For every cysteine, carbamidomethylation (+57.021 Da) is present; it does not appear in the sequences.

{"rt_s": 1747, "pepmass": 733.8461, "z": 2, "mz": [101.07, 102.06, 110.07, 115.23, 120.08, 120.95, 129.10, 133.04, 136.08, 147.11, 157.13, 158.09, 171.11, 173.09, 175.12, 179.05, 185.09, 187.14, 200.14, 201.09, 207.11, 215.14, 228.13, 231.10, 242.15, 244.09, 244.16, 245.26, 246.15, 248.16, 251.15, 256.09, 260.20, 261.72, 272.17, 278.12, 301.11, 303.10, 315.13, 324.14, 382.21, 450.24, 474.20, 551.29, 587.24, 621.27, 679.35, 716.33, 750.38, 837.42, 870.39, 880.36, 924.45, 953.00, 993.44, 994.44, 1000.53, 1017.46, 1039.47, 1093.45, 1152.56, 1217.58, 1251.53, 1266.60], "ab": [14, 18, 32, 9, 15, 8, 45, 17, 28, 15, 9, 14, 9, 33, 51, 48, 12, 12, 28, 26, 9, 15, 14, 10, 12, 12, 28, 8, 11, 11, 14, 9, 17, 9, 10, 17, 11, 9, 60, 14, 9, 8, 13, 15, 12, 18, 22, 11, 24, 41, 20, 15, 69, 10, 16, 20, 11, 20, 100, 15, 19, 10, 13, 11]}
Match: AENLDSSAQTFQR [high, 99%]
PTMs: none; Chemical formula: C60H95N19O24; Mass error: -1.4 ppm; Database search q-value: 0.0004; Protein match: Vesicle-associated membrane protein 7 (LOC116289903, A0A6P8HAR4); Location: 164-176
Peaks accounted for:
- 101.07: immonium Q
- 102.06: immonium E
- 120.08: immonium F
- 158.09: y_1-NH3
- 173.09: a_2
- 175.12: y_1
- 200.14: NL-CO internal
- 201.09: b_2
- 228.13: NL internal
- 244.09: EN internal
- 315.13: b_3
- 450.24: y_3
- 551.29: y_4
- 679.35: y_5
- 750.38: y_6
- 837.42: y_7
- 924.45: y_8
- 1039.47: y_9
- 1152.56: y_10
- 1266.60: y_11

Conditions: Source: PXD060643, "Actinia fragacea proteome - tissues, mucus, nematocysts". Sample origin: Actinia fragacea. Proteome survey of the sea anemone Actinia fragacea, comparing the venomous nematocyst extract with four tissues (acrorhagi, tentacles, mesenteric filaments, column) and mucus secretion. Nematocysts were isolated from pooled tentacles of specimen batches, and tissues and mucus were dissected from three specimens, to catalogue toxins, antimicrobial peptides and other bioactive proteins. The sample: material: nematocysts; extract: SDT buffer protein extract, trypsin digest. The proteins had been digested by trypsin. The peptides were measured on Q Exactive HF.